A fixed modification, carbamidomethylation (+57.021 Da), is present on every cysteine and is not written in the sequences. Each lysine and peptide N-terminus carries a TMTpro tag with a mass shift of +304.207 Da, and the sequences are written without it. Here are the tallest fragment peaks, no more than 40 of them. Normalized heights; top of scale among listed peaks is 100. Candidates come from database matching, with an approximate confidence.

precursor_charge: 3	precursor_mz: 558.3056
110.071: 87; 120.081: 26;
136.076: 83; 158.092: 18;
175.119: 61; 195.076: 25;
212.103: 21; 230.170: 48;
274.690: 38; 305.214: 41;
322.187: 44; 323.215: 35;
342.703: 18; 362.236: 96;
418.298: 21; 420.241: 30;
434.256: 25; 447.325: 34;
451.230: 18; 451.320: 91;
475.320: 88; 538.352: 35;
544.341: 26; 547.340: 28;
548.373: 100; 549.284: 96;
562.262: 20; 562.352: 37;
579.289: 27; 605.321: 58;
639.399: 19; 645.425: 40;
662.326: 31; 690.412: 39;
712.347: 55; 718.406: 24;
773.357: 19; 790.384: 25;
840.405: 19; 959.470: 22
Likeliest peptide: DEYQTSPPK [99%]
Formula: C62[13C]14H119N13[15N]4O24 | Cleavages seen: 7 of 8 | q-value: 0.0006 | From protein: Microtubule-actin cross-linking factor 1, isoforms 1/2/3/4/5 (MACF1, Q9UPN3) | Position in protein: 2001-2009 | Taxon: Homo sapiens | Precursor neutral mass: 1671.895 Da
Fragment ions:
136.076: imm Y
274.690: y2(2+)
305.214: whole tag
323.215: y3(2+)
420.241: b1
451.320: y1
548.373: y2
549.284: b2
645.425: y3
712.347: b3
840.405: b4

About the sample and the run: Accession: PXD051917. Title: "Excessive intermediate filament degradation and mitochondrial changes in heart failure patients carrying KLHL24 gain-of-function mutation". Sample source (organism): Homo sapiens. Peptides were produced with trypsin as the protease. Fragment spectra were generated by HCD and measured on Orbitrap Exploris 480.